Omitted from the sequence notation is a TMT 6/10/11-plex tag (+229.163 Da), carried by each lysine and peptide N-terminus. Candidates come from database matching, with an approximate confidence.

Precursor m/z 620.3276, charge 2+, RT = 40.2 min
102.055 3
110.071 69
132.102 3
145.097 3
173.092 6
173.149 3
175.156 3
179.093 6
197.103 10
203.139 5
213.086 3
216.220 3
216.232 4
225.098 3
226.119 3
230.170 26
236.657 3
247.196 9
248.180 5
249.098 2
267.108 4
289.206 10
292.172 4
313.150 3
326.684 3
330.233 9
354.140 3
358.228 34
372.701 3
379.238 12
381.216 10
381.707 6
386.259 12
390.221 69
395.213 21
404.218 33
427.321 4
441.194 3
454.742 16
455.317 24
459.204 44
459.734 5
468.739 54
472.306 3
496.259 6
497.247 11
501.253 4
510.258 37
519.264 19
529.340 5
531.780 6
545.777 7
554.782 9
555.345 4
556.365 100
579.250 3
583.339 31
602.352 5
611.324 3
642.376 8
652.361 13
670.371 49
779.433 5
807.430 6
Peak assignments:
mz,ion
132.102,y1
203.139,y2
358.228,b1
583.339,b3
670.371,b4
807.430,b5
404.218,b5^2
468.739,b6^2
519.264,b7^2
554.782,b8^2
652.361,b4-H2O
395.213,b5-H2O^2
459.734,b6-H2O^2
510.258,b7-H2O^2
545.777,b8-H2O^2
330.233,a1
555.345,a3
642.376,a4
779.433,a5
611.324,parent-H2O^2
145.097,TA-CO internal
173.092,TA internal
197.103,SH-CO internal
225.098,SH internal
226.119,PQ internal
249.098,HE-H2O internal
267.108,HE internal
313.150,PQS internal
354.140,SHE internal
579.250,PQSHE internal
102.055,immonium E
110.071,immonium H
230.170,whole tag
Candidates, best first:
1) QPQSHETAL [firm, 99%]
Molecular formula: C50[13C]4H87N14[15N]O18 | Theoretical neutral mass: 1238.6458 Da | Precursor mass error: -4.2 ppm | Intensity explained: 55% | From protein: Poly [ADP-ribose] polymerase tankyrase-1 (TNKS, O95271) | Location: 518-526 | Cleavage: one end was not made by the enzyme

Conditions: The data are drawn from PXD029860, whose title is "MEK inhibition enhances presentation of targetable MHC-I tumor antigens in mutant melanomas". organism=Homo sapiens. Conditions of this sample: strain: IPC-298; material: melanoma cells. The peptides result from digestion with trypsin. MS/MS on Orbitrap Exploris 480, fragmentation by HCD.